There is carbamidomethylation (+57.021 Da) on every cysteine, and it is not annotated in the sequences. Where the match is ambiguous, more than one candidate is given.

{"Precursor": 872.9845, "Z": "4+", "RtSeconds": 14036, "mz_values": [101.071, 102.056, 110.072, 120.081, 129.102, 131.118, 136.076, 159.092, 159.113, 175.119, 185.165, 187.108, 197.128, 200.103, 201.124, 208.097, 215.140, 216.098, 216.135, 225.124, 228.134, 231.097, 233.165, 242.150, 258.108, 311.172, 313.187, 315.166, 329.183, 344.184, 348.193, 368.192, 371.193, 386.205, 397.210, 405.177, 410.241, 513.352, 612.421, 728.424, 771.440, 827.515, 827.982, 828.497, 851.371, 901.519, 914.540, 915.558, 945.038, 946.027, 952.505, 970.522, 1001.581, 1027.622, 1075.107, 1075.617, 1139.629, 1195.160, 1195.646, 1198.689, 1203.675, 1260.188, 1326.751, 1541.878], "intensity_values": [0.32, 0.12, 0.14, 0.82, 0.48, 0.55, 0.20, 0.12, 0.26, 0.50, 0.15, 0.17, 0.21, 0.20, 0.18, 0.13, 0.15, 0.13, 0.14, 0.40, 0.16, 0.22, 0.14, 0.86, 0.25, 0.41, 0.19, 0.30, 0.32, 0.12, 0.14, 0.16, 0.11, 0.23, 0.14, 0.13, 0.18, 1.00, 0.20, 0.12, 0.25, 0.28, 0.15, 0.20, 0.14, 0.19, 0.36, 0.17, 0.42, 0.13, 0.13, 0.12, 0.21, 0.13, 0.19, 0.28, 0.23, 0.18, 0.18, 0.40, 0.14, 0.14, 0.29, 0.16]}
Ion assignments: 175.119 y1, 513.352 y4, 612.421 y5, 827.515 y7, 914.540 y8, 1027.622 y9, 1198.689 y11, 1326.751 y12, 1541.878 y14, 771.440 y14++, 827.982 y15++, 901.519 y16++, 945.038 y17++, 1001.581 y18++, 1075.107 y19++, 1139.629 y20++, 1203.675 y21++, 1260.188 y22++, 242.150 b2, 329.183 b3, 970.522 b9, 1195.160 y21-NH3++, 225.124 b2-NH3, 311.172 b3-H2O, 410.241 b4-H2O, 952.505 b9-H2O, 159.113 SV-CO internal, 187.108 SV internal, 197.128 VP internal, 200.103 QA internal, 201.124 IS internal, 215.140 LT internal, 216.098 QS internal, 216.135 SK internal, 228.134 VQ internal, 231.097 TE internal, 258.108 QE internal, 313.187 QAL internal, 315.166 QSV internal, 344.184 LTE internal, 348.193 FIS internal, 371.193 EIQ internal, 386.205 SVQA internal, 405.177 QEF internal, 101.071 Imm-Q, 102.056 Imm-E, 120.081 Imm-F, 1075.617 y19++ M+1
Match: LQSVQALTEIQEFISFISKQGNLSSQVPLKR - 99%
Calculated mass: 3487.9039 Da | Mass error: +1.4 ppm | Organism: Homo sapiens | Neutral mass: 3487.909 Da | Residues whose order the peaks leave open: L1-Q2, V4-E9, S18-K19, G21-N22, S25-Q26, P28-K30

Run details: The sample under study is from Homo sapiens. Sample details: material: primary fibroblasts; treatment: untreated control; extract: nuclear protein fraction; method: LC-MS/MS Q Exactive, data-dependent, label-free. Cleaved with trypsin. Ion dissociation was performed by HCD.